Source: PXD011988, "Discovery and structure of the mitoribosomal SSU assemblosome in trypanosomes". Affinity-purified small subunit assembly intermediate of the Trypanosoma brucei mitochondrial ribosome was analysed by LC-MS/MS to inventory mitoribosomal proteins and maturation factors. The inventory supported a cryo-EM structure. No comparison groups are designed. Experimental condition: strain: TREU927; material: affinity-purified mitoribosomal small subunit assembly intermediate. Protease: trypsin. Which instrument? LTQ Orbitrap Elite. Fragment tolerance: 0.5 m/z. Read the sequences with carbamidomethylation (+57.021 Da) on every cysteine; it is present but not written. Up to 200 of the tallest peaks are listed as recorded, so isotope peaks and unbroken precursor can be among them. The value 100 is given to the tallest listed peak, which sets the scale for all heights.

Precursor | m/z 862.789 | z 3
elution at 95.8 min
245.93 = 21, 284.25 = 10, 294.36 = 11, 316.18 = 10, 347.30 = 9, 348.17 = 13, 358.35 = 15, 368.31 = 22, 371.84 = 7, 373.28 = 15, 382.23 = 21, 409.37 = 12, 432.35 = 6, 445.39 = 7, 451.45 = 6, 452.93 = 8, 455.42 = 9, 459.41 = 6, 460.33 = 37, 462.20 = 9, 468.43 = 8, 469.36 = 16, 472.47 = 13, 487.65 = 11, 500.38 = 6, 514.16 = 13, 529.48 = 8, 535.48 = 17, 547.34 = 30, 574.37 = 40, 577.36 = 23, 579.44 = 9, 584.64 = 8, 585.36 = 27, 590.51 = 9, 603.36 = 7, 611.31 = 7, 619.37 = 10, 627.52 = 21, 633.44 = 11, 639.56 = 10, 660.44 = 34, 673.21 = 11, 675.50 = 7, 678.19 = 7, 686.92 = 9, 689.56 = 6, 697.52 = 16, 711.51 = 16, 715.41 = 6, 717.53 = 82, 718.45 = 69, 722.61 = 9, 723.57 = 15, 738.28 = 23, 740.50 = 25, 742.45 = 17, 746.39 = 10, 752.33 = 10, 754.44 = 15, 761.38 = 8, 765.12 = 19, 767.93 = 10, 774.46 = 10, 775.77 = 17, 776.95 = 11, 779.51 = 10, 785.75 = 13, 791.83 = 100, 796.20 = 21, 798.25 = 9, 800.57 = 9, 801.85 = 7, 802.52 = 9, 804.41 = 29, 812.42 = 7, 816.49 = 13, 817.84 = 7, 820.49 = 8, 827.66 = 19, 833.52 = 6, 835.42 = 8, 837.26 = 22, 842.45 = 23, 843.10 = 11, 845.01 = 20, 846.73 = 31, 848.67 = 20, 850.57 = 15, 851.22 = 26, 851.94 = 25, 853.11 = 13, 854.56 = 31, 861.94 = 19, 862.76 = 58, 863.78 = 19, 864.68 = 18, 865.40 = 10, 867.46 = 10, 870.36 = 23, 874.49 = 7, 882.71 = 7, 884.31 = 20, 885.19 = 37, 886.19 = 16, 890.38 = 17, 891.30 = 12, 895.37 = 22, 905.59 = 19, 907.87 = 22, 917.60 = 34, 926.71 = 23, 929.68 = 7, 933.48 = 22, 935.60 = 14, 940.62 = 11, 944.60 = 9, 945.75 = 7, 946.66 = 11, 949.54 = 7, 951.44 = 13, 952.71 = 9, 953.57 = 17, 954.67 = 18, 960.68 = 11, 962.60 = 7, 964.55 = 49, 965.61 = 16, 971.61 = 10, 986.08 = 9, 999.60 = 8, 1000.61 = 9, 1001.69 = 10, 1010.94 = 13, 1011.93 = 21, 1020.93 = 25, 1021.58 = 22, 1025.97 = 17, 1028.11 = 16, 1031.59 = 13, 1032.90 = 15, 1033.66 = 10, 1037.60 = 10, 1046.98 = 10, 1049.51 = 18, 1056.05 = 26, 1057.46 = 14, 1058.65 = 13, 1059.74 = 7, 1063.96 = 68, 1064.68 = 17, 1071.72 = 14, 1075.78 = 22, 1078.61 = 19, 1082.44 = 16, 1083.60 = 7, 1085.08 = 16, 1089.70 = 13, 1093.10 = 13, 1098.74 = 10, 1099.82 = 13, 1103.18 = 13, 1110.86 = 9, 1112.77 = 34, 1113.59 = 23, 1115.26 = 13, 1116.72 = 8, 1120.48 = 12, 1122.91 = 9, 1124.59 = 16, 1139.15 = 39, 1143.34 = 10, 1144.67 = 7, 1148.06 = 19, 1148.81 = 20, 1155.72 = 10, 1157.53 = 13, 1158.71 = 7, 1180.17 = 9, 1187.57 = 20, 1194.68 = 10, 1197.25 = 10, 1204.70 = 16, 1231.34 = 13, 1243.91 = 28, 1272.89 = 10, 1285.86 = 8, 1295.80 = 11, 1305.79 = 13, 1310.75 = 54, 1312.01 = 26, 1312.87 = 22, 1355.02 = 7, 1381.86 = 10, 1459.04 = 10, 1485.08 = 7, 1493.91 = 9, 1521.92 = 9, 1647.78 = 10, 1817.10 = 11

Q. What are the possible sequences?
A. VLVDSLQEDLPTPFALMGISLDGR (99%)

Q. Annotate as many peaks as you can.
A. 284.25 a3 | 347.30 y3 | 460.33 y4 | 500.38 b9++ | 547.34 y5 | 627.52 b6 | 660.44 y6 | 689.56 y13++ | 717.53 y7 | 867.46 b8-NH3 | 935.60 b17++ | 944.60 y9-NH3 | 945.75 y9-NH3 isotope | 999.60 b9 | 1063.96 b20++ | 1112.77 b10 | 1113.59 b10 isotope | 1310.75 b12

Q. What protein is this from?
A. Uncharacterized protein (Tb11.02.0600, Q386K1), residues 251 to 274.

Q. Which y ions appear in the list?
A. y3, y4, y5, y6, y7 and y13.

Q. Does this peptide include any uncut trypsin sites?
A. None present.